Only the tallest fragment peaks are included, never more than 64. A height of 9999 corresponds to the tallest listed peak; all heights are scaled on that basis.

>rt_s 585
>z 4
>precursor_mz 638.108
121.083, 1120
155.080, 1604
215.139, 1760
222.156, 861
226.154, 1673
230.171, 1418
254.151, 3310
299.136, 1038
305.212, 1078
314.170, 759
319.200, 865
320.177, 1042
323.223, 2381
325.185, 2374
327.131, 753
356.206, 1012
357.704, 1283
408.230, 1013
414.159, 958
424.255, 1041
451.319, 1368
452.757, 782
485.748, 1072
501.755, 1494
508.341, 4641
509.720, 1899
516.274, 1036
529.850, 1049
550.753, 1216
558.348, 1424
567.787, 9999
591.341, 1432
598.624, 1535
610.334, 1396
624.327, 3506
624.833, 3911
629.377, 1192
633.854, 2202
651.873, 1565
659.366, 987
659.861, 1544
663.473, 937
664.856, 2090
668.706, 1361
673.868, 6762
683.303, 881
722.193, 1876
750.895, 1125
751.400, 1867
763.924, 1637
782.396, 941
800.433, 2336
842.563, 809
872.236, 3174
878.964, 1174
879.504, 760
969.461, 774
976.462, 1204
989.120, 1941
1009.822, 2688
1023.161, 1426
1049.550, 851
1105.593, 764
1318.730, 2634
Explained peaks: 254.151 internal VPG, 305.212 whole tag, 314.170 internal AEL, 319.200 y3^2, 325.185 internal PGVA, 451.319 y1, 508.341 y2, 567.787 b8^2, 624.327 b9^2, 624.833 b9^2 iso1, 633.854 precursor-NH3^4, 651.873 y10^2, 664.856 b10-H2O^2, 673.868 b10^2, 750.895 b12^2, 751.400 b12^2 iso1, 800.433 b13^2, 879.504 y5
Likeliest peptide: [TMTpro]-GRDTEAAELVPGVAELEGK[TMTpro]
Estimated probability: 0.99
Matched intensity: 45% | Bond coverage: 9 of 18 | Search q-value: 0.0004 | Residues whose order the peaks leave open: G1-E8, P11-G12, E15-L16

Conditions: In terms of species, the sample is from Homo sapiens. Recorded for this sample: run type: fraction series; material: spinal cord tissue; extract: high-pH reversed-phase peptide fraction; fraction: 58. Digestion was done with trypsin. Spectra from Orbitrap Astral, fragmentation method HCD.